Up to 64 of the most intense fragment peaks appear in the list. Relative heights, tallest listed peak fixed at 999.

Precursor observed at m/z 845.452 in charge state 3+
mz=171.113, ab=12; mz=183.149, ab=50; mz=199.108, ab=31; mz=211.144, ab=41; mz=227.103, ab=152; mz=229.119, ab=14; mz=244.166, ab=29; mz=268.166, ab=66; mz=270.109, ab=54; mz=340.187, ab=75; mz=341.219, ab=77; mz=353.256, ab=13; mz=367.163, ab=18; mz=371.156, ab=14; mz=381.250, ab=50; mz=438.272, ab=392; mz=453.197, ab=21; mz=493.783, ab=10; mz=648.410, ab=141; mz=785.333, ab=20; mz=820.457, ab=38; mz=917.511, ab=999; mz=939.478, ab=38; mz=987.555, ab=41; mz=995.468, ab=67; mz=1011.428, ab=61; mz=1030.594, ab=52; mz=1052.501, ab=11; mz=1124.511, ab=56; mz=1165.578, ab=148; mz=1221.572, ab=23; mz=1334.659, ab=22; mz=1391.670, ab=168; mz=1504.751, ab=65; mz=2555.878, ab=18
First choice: GIPLPTGDTSPEPELLPGDPLPPPK
P(correct): 99%
Modified residues: none | Chemical formula: C116H184N26O37 | Theoretical neutral mass: 2533.3316 Da | Explained intensity: 89% | Backbone bonds with an ion: 13 of 24 | Protein match: Eukaryotic translation initiation factor 3 subunit G (Eif3g, Q9Z1D1) | Residues: 33-57 | Protein's organism: Mus musculus | Measured neutral mass: 2533.334 Da | Order not fixed by the main ion series: G1-I2, P5-S10, P11-E12, P13-E14, G18-D19, P20-L21, P24-K25
Assignments: 171.11 b2 | 183.15 internal IP-CO | 199.11 internal PT | 211.14 internal IP | 227.10 internal PE | 244.17 y2 | 268.17 b3 | 270.11 internal PGD | 340.19 internal PEL | 341.22 y3 | 353.26 a4 | 367.16 internal PGDP | 371.16 internal PTGD | 381.25 b4 | 438.27 y4 | 453.20 internal PEPE | 648.41 y6 | 820.46 y8 | 917.51 y9 | 939.48 b10 | 1030.59 y10 | 1165.58 b12 | 1391.67 b14 | 1504.75 b15

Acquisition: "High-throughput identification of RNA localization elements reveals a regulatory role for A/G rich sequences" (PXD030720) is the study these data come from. Taxon: Mus musculus. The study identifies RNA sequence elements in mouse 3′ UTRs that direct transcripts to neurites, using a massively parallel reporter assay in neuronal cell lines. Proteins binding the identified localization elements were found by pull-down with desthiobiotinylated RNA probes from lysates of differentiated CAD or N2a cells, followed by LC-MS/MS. The digesting enzyme was trypsin. MS instrument: Q Exactive HF. Multiply charged fragments may be listed at their singly charged m/z, since the data were charge-deconvoluted.